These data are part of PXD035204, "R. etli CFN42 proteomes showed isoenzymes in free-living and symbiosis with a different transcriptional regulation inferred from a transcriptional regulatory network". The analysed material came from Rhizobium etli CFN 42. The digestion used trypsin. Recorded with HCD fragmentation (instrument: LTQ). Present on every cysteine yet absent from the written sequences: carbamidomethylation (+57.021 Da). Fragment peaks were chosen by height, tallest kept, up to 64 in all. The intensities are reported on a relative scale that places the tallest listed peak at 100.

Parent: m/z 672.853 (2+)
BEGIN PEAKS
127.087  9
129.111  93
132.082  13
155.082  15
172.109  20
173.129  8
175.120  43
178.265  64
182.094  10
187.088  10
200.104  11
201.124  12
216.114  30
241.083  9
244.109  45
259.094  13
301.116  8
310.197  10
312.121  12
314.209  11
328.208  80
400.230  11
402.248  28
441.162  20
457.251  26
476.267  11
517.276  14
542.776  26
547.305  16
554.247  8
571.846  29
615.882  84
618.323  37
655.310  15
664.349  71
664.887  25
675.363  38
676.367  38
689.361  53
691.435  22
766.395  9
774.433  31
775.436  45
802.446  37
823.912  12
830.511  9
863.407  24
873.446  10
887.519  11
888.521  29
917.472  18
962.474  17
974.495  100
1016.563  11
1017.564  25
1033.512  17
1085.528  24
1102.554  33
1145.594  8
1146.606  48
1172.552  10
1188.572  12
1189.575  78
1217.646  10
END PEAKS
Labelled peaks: 175.120 [y1+ +R], 476.267 [y4+ +GLM], 547.305 [y5+ +A], 675.363 [y6+ +Q], 774.433 [y7+ +V], 887.519 [y8+ +L], 1016.563 [y9+ +E], 1145.594 [y10+ +E], 200.104 [b2+ +QA], 182.094 [b2-H2O+], 312.121 [b3-NH3+], 441.162 [b4-NH3+], 554.247 [b5-NH3+], 172.109 [a2+]
Candidate sequences: {"QAEELVQAGLMR": 0.99}
Modifications: none; Molecular formula: C56H97N17O19S; Matched intensity: 14%; From protein: Probable sugar-binding periplasmic protein (RHE_CH02461, Q2K7E8); Taxon: Rhizobium etli; Observed mass: 1343.691 Da; Order not shown by the fragments: Q1-A2, G9-M11